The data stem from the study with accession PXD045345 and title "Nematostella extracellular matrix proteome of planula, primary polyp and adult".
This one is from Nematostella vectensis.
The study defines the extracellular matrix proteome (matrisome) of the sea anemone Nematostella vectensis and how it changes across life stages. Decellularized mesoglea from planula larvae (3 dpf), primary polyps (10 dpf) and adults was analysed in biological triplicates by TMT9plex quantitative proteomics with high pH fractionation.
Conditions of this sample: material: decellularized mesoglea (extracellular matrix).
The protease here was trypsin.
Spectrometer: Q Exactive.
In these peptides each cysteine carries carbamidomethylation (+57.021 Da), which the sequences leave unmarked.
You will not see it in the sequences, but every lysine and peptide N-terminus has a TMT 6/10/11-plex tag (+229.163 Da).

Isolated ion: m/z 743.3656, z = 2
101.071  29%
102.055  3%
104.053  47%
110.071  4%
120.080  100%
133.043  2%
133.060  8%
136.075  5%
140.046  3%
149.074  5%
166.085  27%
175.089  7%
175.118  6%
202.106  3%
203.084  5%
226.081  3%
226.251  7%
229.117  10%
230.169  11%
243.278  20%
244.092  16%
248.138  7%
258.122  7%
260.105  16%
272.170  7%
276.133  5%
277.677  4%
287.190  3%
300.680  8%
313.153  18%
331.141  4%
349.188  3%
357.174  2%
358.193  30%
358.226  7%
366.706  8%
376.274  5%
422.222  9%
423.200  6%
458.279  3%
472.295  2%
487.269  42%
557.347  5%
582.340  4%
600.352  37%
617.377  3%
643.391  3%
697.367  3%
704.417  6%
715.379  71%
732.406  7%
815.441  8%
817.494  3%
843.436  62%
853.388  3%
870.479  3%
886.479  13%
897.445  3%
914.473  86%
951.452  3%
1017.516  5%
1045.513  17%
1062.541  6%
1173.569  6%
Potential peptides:
* GAELDQAMQFF, 0.99
PTMs: only the fixed ones
Formula: C64[13C]4H101N14[15N]O20S
Calculated monoisotopic mass: 1484.7173 Da
Error: -0.4 ppm
Matched intensity: 78%
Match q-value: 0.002
Source protein: Spectrin beta chain (NEMVEDRAFT_v1g165235, A7S1C0)
Peptide ends: one end was not made by the enzyme
Order not shown by the fragments: none
Peak labels:
101.071	Q immonium
102.055	E immonium
104.053	M immonium
120.080	F immonium
166.085	y_1
175.089	internal AM-CO
203.084	internal AM
229.117	internal LD
230.169	intact tag
244.092	internal DQ
248.138	internal QF-CO
260.105	internal MQ
276.133	internal QF
287.190	b_1
313.153	y_2
331.141	internal QAM
357.174	internal LDQ
358.226	b_2
423.200	y_3-H2O
487.269	b_3
582.340	b_4-H2O
600.352	b_4
697.367	b_5-H2O
715.379	b_5
815.441	a_6
843.436	b_6
886.479	a_7
897.445	b_7-NH3
914.473	b_7
1017.516	a_8
1045.513	b_8
1173.569	b_9